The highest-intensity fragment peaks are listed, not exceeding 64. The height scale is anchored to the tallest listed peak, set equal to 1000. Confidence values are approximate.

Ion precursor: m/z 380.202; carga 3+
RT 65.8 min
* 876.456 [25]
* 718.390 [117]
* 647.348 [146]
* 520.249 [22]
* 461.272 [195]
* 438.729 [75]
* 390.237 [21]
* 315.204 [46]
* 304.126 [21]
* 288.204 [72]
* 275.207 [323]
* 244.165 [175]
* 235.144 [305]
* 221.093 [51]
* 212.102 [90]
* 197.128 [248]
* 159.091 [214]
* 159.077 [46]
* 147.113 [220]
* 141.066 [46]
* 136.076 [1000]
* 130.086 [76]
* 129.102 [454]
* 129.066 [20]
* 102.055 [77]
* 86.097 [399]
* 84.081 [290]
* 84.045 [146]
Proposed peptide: VYGTAWADKK (0.99)
Mods: none; Formula: C53H79N13O15; Source protein: Threonine--tRNA ligase (thrS, Q88K27)
Assigned peaks: 147.11 [y1+ +K], 275.21 [y2+ +K], 390.24 [y3+ +D], 461.27 [y4+ +A], 647.35 [y5+ +W], 718.39 [y6+ +A], 876.46 [y8+ +GT], 438.73 [y8++], 129.10 [y1-H2O+], 130.09 [y1-NH3+], 235.14 [a2+], 141.07 [int(GT-H2O)], 159.08 [int(GT)], 221.09 [int(YG)], 84.08 [imm K-NH3], 136.08 [imm Y], 159.09 [imm W]

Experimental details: Biological source: Pseudomonas putida KT2440. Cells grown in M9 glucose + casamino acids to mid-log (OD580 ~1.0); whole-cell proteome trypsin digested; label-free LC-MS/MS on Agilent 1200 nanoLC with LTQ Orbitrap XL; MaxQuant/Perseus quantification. The sample: strain: PaW85 (KT2440 isogenic); material: whole cells; genotype: wild type; medium: M9 glucose + casamino acids; time: mid-log phase. Proteins were subjected to digestion with trypsin. Measured on LTQ Orbitrap XL.